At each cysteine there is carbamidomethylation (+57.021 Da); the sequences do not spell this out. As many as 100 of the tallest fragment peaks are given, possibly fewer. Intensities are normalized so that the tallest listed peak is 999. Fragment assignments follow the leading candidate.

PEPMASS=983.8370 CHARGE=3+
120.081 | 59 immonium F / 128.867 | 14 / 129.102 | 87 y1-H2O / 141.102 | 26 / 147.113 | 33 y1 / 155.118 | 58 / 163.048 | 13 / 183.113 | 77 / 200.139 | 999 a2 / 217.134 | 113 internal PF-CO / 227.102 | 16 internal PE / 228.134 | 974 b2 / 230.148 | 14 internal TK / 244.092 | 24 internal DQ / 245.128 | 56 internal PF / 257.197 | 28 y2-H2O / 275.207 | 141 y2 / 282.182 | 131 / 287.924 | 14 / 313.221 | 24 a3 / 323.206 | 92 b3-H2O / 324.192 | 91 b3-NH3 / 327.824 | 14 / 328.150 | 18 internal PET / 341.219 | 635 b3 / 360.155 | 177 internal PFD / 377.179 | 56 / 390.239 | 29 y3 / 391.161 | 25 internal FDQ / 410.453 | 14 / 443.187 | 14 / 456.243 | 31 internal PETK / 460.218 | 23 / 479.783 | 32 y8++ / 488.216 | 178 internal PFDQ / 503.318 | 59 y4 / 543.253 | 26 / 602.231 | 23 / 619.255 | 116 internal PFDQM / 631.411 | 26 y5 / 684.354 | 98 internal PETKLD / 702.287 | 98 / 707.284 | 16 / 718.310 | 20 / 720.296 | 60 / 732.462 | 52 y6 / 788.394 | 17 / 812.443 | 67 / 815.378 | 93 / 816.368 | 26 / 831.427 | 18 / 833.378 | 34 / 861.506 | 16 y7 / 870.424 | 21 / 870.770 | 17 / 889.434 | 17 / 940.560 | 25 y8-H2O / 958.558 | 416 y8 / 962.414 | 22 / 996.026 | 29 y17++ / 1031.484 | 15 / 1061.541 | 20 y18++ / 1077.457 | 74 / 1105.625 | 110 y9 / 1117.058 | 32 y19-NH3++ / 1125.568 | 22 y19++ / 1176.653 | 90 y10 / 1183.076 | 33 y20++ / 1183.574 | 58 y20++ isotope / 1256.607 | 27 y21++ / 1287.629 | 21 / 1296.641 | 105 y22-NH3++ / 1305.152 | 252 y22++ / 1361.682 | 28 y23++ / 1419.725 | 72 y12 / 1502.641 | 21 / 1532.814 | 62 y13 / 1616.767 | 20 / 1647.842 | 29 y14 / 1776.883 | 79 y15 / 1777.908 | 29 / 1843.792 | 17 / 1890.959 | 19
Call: NLIPFDQMTIEDLNEAFPETKLDKK
P(correct): 0.99
Lower-ranked matches: none
Modified residues: none
Theoretical neutral mass: 2948.4841 Da
Precursor error: +1.7 ppm
Matched intensity: 82%
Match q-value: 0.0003
From protein: ATP synthase peripheral stalk subunit d, mitochondrial (ATP5PD, O75947)
Residues: 124-148
Protein's organism: Homo sapiens

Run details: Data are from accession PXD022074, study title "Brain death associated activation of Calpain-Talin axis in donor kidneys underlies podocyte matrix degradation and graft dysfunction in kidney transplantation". Sample species: Homo sapiens. The sample: run type: fraction series; material: kidney cortex biopsy, pooled; fraction: gel slice 20. The digest was prepared with trypsin. Instrument for these spectra: Q Exactive HF.